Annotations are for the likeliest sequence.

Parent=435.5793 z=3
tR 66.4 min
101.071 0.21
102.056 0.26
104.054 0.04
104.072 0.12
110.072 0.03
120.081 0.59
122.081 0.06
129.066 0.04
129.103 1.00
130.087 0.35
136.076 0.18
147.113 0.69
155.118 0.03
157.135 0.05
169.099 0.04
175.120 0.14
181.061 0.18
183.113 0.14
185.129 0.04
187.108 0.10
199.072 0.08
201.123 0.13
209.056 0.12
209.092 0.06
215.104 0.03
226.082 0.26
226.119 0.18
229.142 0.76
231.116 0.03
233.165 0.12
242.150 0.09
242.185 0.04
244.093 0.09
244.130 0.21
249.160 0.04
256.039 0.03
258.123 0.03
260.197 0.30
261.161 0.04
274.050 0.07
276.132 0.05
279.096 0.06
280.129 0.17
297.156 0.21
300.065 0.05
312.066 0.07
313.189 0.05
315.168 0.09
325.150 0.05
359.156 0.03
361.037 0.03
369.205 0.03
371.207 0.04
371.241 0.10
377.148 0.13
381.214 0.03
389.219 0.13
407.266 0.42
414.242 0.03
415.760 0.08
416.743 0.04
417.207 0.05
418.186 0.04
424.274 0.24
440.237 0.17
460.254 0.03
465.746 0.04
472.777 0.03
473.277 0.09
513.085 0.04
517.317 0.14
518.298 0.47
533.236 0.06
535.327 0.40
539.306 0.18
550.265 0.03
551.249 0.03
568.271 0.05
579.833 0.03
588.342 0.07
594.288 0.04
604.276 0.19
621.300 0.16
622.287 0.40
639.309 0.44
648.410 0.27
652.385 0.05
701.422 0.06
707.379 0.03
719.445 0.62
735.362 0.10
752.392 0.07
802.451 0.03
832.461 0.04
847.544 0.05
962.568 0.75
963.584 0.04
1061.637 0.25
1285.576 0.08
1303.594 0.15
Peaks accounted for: 101.07 (Imm-Q); 102.06 (a1); 120.08 (Imm-F); 129.10 (y1-H2O); 130.09 (y1-NH3); 147.11 (y1); 157.14 (int AL-CO); 185.13 (int AL); 187.11 (int VD-CO); 215.10 (int VD); 226.08 (b2-H2O); 233.17 (int FL-CO); 242.15 (int LQ); 242.19 (y2-H2O); 244.09 (b2); 244.13 (int DK); 260.20 (y2); 261.16 (int FL); 276.13 (int QF); 313.19 (int ALQ); 315.17 (a3); 325.15 (b3-H2O); 389.22 (int LQF); 407.27 (y3); 415.76 (y7-NH3++); 424.27 (y7++); 460.25 (int ALQF); 473.28 (y8-NH3++); 517.32 (y4-H2O); 518.30 (y4-NH3); 535.33 (y4); 568.27 (b5-H2O); 579.83 (y10-NH3++); 588.34 (y10++); 639.31 (b6-H2O); 648.41 (y5); 719.45 (y6); 752.39 (b7-H2O); 847.54 (y7); 962.57 (y8); 1061.64 (y9)
Leading candidate: ENVDKALQFLK, almost certain, 99%
Formula: C59H97N15O18 | Calculated monoisotopic mass: 1303.7136 Da | Precursor mass error: +1.9 ppm | Matched intensity: 63% | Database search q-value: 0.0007 | Order not fixed by the main ion series: none

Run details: The sample was obtained from Homo sapiens. Sample details: extract: MHC class I immunoprecipitated peptides. Prep note: protease digestion skipped. Measured on orbitrap.